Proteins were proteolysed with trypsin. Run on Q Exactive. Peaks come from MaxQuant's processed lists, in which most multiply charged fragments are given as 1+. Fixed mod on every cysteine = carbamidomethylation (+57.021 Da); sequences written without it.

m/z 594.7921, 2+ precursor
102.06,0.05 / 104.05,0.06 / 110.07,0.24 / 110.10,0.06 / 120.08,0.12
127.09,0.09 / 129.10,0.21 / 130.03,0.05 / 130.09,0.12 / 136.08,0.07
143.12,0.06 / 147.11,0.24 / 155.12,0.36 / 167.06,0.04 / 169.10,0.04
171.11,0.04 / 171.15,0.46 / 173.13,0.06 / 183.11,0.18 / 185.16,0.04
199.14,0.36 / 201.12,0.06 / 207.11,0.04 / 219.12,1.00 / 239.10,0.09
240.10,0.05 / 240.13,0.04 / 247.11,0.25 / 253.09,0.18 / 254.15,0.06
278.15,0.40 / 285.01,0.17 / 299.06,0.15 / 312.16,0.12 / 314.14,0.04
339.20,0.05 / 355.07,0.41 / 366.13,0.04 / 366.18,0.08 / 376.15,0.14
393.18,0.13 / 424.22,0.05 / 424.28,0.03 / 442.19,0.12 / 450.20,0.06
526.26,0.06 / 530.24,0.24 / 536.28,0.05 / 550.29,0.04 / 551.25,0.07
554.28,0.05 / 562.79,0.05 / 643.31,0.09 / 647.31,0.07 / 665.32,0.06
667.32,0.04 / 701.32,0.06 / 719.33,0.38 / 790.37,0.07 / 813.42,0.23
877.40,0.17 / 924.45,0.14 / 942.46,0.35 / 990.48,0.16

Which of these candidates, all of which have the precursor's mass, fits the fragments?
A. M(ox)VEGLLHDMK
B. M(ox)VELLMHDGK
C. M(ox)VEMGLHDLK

Which one? A, M(ox)VEGLLHDMK. Matched b and y ions by option: 9 for A, 5 for B and 5 for C.

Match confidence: 99%
Annotated peaks: 219.12 a2; 278.15 y2; 942.46 y8; 247.11 b2; 530.24 y4; 110.07 immonium H; 147.11 y1; 813.42 y7; 129.10 y1-H2O; 183.11 b2-CH4SO; 376.15 b3; 924.45 y8-H2O; 393.18 y3; 130.09 y1-NH3; 312.16 b3-CH4SO; 643.31 y5; 366.18 internal-LHD; 104.05 immonium M; 102.06 immonium E